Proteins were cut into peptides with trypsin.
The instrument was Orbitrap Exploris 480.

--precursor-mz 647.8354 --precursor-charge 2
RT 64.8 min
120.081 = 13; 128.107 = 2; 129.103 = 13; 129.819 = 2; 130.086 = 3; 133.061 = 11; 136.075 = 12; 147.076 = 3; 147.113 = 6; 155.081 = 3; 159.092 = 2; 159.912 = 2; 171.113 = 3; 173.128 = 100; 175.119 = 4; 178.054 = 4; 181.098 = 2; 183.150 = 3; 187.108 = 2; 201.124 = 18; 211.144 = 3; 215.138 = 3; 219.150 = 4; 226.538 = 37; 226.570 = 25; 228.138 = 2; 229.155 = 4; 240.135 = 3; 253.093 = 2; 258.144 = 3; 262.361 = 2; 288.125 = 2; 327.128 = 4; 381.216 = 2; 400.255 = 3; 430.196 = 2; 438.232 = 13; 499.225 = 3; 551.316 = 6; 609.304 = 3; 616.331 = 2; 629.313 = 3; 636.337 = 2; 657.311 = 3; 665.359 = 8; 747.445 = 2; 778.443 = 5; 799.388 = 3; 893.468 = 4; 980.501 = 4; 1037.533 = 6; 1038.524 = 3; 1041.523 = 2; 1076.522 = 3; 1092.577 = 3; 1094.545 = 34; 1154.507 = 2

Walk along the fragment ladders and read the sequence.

Precursor m/z = 647.8354, charge = 2+, neutral mass = 1293.656 Da.

y ions read from the C-terminal end; the starting point is water plus a proton (19.018):
y1 147.113: +128.095 = K
y3 381.216: +234.103 = a mass that would fit A + Y, or F + S, or H + P
y4 438.232: +57.016 = G
y5 551.316: +113.084 = L/I
y6 665.359: +114.043 = N
y7 778.443: +113.084 = L/I
y8 893.468: +115.025 = D
y9 980.501: +87.033 = S
y10 1037.533: +57.032 = G
y11 1094.545: +57.012 = G
Step from the final y ion to the whole peptide (MH+): 200.12 = a mass that would fit L/I + S, or T + V

Here is the b series, read from the N-terminus and starting from a proton (1.007):
b2 201.124: +200.117 = a mass that would fit L/I + S, or T + V
b3 258.144: +57.020 = G

Reading, N- to C-terminus: {200.117}GGSDLNLG{234.103}K (unresolved stretches are given as masses). L is written for L/I.

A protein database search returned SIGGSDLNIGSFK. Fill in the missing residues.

200.117 Da is SI, whose residues add up to 200.116.
234.103 Da is SF, whose residues add up to 234.100.
Total: 1293.656 Da calculated, 1293.656 Da from the precursor.

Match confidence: firm, 99%
Matched peaks: imm. F (120.081), y1-H2O (129.103), y1-NH3 (130.086), y1 (147.113), IG internal (171.113), a2 (173.128), b2 (201.124), b3-H2O (240.135), b3 (258.144), y3 (381.216), y4 (438.232), y5 (551.316), y6 (665.359), y7 (778.443), y8 (893.468), y9 (980.501), y10 (1037.533), y11-H2O (1076.522), y11 (1094.545)